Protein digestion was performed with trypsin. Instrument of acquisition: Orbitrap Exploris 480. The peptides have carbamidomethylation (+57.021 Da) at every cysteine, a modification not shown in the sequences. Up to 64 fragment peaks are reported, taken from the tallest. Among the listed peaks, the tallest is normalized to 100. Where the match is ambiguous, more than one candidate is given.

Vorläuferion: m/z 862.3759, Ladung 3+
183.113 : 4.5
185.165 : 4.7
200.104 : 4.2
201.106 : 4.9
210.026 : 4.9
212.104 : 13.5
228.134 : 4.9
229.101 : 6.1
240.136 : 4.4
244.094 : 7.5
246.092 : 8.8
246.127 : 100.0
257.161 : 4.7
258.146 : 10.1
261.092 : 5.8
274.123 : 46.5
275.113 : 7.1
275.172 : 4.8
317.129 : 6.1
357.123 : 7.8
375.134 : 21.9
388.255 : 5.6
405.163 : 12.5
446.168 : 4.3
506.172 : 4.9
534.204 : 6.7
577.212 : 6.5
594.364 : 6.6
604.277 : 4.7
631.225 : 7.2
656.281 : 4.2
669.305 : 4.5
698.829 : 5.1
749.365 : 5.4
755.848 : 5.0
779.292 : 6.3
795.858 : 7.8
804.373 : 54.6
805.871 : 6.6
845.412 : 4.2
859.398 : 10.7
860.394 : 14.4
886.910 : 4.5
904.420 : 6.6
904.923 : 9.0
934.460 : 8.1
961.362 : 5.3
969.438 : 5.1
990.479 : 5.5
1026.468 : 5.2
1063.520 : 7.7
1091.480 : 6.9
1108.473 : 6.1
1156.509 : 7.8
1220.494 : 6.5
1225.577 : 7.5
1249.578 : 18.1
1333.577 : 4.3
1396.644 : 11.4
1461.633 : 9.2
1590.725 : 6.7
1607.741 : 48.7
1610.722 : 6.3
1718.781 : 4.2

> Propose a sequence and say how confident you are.
CLMENMAQPNFGEECKEELQK (prob. 0.99)

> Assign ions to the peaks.
internal-AQ (200.10), internal-PN (212.10), internal-EN (244.09), internal-NM (246.09), a2 (246.13), y2-H2O (257.16), y2-NH3 (258.15), internal-ME (261.09), b2 (274.12), y2 (275.17), internal-NMA (317.13), internal-MEN-H2O (357.12), internal-MEN (375.13), y3 (388.26), b3 (405.16), internal-ENMA (446.17), internal-MENM (506.17), b4 (534.20), b5-NH3 (631.23), y11(2+) (698.83), y12(2+) (755.85), b6 (779.29), y13-NH3(2+) (795.86), y13(2+) (804.37), y14-H2O(2+) (859.40), y7 (934.46), b8-NH3 (961.36), y16(2+) (969.44), y17(2+) (1026.47), y8 (1063.52), y19(2+) (1156.51), y10 (1249.58), y11 (1396.64), y13-NH3 (1590.73), y13 (1607.74), y14-NH3 (1718.78)

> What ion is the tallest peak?
m/z 246.127 corresponds to a2, i.e. the first 2 residues (CL), charge 1+, minus CO.

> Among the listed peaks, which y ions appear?
y2, y3, y7, y8, y10, y11, y12, y13, y16, y17 and y19.

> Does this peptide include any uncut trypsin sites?
Missed cleavages: 1; C-terminal to K16.